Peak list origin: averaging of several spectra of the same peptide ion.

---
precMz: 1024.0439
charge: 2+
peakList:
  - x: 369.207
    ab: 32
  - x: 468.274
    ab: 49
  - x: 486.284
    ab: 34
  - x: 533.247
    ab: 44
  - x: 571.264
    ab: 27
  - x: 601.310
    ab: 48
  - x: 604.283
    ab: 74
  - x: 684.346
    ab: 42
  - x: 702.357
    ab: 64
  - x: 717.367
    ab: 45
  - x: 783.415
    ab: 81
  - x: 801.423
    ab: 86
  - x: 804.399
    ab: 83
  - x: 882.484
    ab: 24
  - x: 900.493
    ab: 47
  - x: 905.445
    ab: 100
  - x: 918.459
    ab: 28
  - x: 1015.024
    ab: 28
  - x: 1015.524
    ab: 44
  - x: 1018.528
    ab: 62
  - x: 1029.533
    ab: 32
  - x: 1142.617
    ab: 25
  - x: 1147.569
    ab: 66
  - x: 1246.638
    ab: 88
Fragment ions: 533.247 y4; 604.283 y5; 717.367 y6; 804.399 y7; 905.445 y8; 1018.528 y9; 1147.569 y10; 1246.638 y11; 486.284 b5; 601.310 b6; 702.357 b7; 801.423 b8; 900.493 b9; 1029.533 b10; 1142.617 b11; 369.207 b4-H2O; 468.274 b5-H2O; 684.346 b7-H2O; 783.415 b8-H2O; 882.484 b9-H2O; 1015.024 p-H2O^2; 1015.524 p-NH3^2
Peptide: VISSVDTVVELTSLAEEQK (99%)
Share of listed intensity explained: 96%
Backbone bonds with an ion: 11 of 18
Residues the ladder does not order: V1-V5, E16-K19

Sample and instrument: The material is from Zea mays. Acquired with CID fragmentation.